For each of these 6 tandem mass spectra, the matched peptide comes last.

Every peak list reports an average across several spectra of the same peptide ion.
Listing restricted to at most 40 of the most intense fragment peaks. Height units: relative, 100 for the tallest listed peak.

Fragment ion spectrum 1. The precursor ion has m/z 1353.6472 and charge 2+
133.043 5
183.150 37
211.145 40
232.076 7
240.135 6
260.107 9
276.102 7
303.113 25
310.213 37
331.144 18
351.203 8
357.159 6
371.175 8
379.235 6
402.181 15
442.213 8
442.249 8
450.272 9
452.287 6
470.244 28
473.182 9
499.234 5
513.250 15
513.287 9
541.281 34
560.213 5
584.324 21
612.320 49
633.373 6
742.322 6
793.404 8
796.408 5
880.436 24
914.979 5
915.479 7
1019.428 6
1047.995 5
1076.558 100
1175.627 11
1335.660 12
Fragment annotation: 633.373 = y(5), 793.404 = y(6) +C[+57.0215], 880.436 = y(7) +S, 1076.558 = y(9) +PV, 1175.627 = y(10) +V, 1335.660 = y(11) +C[+57.0215], 1047.995 = y(18)^2, 211.145 = b(2) +PI, 310.213 = b(3) +V, 470.244 = b(4) +C[+57.0215], 541.281 = b(5) +A, 612.320 = b(6) +A, 796.408 = b(8) +PS, 183.150 = a(2), 442.249 = a(4), 513.287 = a(5), 584.324 = a(6), 232.076 = internal C[+57.0215]A, 240.135 = internal AAP, 260.107 = internal VC[+57.0215], 303.113 = internal C[+57.0215]AA, 331.144 = internal VC[+57.0215]A, 357.159 = internal C[+57.0215]VP, 402.181 = internal VC[+57.0215]AA, 473.182 = internal PSC[+57.0215]Q, 560.213 = internal PSC[+57.0215]QS, 133.043 = Imm-C(cam)
ID: PIVC[+57.0215]AAPSC[+57.0215]QSSLC[+57.0215]VPVSC[+57.0215]RPVVY (confidence 0.99)
Source protein: Keratin-associated protein 12-2 (KRTAP12-2, P59991)
Protein positions: 92-115

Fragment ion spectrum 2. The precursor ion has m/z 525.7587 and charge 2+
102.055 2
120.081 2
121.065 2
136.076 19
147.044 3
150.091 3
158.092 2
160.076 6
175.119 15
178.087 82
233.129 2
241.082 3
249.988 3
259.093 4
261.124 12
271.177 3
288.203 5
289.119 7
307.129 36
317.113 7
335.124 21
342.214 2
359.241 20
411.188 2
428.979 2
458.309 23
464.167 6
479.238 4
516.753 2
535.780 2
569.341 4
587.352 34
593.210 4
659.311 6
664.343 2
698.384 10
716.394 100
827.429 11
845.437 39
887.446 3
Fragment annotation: 175.119 = y(1) +R, 288.203 = y(2) +L, 359.241 = y(3) +A, 458.309 = y(4) +V, 587.352 = y(5) +E, 716.394 = y(6) +E, 845.437 = y(7) +E, 335.124 = b(2) +[+42.0106]-YE, 464.167 = b(3) +E, 593.210 = b(4) +E, 158.092 = y(1)-NH3, 271.177 = y(2)-NH3, 342.214 = y(3)-NH3, 569.341 = y(5)-H2O, 698.384 = y(6)-H2O, 827.429 = y(7)-H2O, 317.113 = b(2)-H2O, 178.087 = a(1), 307.129 = a(2), 516.753 = prec-H2O^2, 241.082 = internal EE-H2O, 259.093 = internal EE, 102.055 = Imm-E, 136.076 = Imm-Y
ID: [+42.0106]-YEEEVALR (confidence 0.99)

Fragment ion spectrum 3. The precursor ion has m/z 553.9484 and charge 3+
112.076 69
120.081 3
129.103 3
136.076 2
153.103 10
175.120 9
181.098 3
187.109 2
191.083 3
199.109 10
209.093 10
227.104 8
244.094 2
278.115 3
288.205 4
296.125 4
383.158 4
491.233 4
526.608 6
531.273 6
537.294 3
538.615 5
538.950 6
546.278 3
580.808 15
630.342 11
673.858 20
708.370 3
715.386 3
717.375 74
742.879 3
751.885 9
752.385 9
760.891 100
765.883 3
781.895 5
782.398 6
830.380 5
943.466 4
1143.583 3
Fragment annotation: 175.120 = y(1) +R, 531.273 = y(4) +PVC[+57.0215], 537.294 = y(8)^2, 580.808 = y(9)^2 +S, 630.342 = y(10)^2 +V, 673.858 = y(11)^2 +S, 717.375 = y(12)^2 +S, 760.891 = y(13)^2 +S, 227.104 = b(2) +[+42.0106]-PS, 830.380 = y(6)-NH3, 943.466 = y(7)-NH3, 1143.583 = y(9)-NH3, 708.370 = y(12)-H2O^2, 751.885 = y(13)-H2O^2, 752.385 = y(13)-NH3^2, 209.093 = b(2)-H2O, 296.125 = b(3)-H2O, 383.158 = b(4)-H2O, 112.076 = a(1), 199.109 = a(2), 187.109 = internal SV
ID: [+42.0106]-PSSSVSLLC[+57.0215]RPVC[+57.0215]R (confidence 0.99)

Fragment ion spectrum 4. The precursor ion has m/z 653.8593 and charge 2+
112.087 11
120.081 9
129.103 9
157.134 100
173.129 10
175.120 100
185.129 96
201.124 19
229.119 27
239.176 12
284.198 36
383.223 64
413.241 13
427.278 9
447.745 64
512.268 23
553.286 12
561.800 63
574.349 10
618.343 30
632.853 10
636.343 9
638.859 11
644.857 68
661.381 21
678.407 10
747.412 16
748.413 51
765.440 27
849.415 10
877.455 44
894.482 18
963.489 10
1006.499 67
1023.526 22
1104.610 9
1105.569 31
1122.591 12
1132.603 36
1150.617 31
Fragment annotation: 175.120 = y(1) +R, 678.407 = y(5), 765.440 = y(6) +S, 383.223 = y(6)^2, 894.482 = y(7) +E, 447.745 = y(7)^2, 1023.526 = y(8) +E, 512.268 = y(8)^2, 1122.591 = y(9) +V, 561.800 = y(9)^2, 618.343 = y(10)^2 +L, 185.129 = b(2) +AL, 284.198 = b(3) +V, 413.241 = b(4) +E, 1132.603 = b(10), 427.278 = y(3)-NH3, 574.349 = y(4)-NH3, 661.381 = y(5)-NH3, 748.413 = y(6)-NH3, 877.455 = y(7)-NH3, 1006.499 = y(8)-NH3, 1105.569 = y(9)-NH3, 553.286 = y(9)-NH3^2, 157.134 = a(2), 1104.610 = a(10), 644.857 = prec-H2O^2, 201.124 = internal VE-CO, 229.119 = internal VE, 112.087 = Imm-R-NH3, 120.081 = Imm-F
ID: ALVEESSFLRR (confidence 0.99)
Source protein: Keratin, type II cuticular Hb5 (KRT85, P78386)
Protein positions: 248-258

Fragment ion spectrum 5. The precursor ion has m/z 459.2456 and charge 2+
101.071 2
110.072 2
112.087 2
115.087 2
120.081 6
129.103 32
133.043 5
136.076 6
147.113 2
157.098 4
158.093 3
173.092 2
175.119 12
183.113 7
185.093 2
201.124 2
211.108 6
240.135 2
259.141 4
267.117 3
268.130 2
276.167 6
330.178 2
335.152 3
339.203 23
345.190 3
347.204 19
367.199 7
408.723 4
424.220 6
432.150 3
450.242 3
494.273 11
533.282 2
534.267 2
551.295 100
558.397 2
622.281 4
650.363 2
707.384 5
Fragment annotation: 175.119 = y(1) +R, 276.167 = y(2) +T, 347.204 = y(3) +A, 494.273 = y(4) +F, 551.295 = y(5) +G, 650.363 = y(6) +V, 707.384 = y(7) +G, 211.108 = b(2) +E[-18.0106]V, 268.130 = b(3) +G, 367.199 = b(4) +V, 424.220 = b(5) +G, 158.093 = y(1)-NH3, 259.141 = y(2)-NH3, 330.178 = y(3)-NH3, 533.282 = y(5)-H2O, 534.267 = y(5)-NH3, 345.190 = y(7)-H2O^2, 183.113 = a(2), 240.135 = a(3), 339.203 = a(4), 450.242 = prec-H2O^2, 129.103 = internal VG-CO, 157.098 = internal VG, 173.092 = internal AT, 112.087 = Imm-R-NH3, 120.081 = Imm-F
ID: E[-18.0106]VGVGFATR (confidence 0.99)
Source protein: Fatty acid-binding protein, adipocyte (FABP4, P15090)
Protein positions: 23-31

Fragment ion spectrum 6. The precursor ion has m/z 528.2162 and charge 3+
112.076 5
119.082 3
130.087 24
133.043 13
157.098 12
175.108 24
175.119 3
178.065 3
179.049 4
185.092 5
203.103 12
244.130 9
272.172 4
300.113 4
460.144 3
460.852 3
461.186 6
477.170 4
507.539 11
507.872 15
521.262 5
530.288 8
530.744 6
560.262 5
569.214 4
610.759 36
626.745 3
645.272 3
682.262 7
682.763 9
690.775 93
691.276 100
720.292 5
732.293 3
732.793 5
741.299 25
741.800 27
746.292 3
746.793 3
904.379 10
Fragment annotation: 244.130 = y(2) +PQ, 560.262 = y(4) +C[+57.0215]R, 720.292 = y(5) +C[+57.0215], 904.379 = y(7) +PS, 530.744 = y(8)^2 +R, 610.759 = y(9)^2 +C[+57.0215], 690.775 = y(10)^2 +C[+57.0215], 460.852 = y(10)^3, 741.299 = y(11)^2 +T, 203.103 = b(2) +TT, 682.262 = y(10)-NH3^2, 732.293 = y(11)-H2O^2, 185.092 = b(2)-H2O, 175.108 = a(2), 477.170 = internal C[+57.0215]C[+57.0215]R, 133.043 = Imm-C(cam), 461.186 = y(10)^3+i, 682.763 = y(10)-NH3^2+i, 691.276 = y(10)^2+i, 732.793 = y(11)-H2O^2+i, 741.800 = y(11)^2+i
ID: TTC[+57.0215]C[+57.0215]RPSC[+57.0215]C[+57.0215]RPQ (confidence 0.99)
Source protein: Keratin-associated protein 4-4 (KRTAP4-4, Q9BYR3)
Protein positions: 98-109

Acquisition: The material is from Homo sapiens. Fragmentation technique: HCD.